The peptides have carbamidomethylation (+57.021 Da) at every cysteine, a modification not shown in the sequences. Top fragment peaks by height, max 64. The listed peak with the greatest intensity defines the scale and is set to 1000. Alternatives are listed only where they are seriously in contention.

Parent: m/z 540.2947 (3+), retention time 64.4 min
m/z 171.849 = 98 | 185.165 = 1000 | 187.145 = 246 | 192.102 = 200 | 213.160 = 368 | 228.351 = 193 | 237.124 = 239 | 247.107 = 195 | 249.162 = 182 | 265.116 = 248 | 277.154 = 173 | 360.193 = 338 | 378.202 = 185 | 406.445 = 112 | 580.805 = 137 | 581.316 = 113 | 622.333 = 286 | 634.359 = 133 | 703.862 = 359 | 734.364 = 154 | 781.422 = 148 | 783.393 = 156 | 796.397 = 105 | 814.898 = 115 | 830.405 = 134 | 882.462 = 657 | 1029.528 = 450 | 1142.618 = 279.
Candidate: VLYTLFTKYKDVE
Chance of being right: 99%
PTMs: none | Formula: C78H119N15O22 | Calculated monoisotopic mass: 1617.8654 Da | Precursor mass error: -1.9 ppm | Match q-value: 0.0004 | Source protein: Beta-parvin (Parvb, Q9ES46) | Residues: 353-365 | Organism: Mus musculus | Measured neutral mass: 1617.862 Da | Order not fixed by the main ion series: V1-L2, K8-E13
Peak labels:
y6 781.422
y7 +T 882.462
y8 +F 1029.528
y9 +L 1142.618
y10^2 +T 622.333
y11^2 +Y 703.862
b2 +VL 213.160
a2 185.165
internal LY-CO 249.162
internal LY 277.154
internal LYT-H2O 360.193
internal LYT 378.202

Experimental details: Species: Mus musculus. Conditions of this sample: material: platelet lysate; extract: HILIC glycopeptide enrichment of tryptic peptides. Digestion of the proteins employed trypsin. Spectra were recorded on Orbitrap Exploris 480 using HCD fragmentation.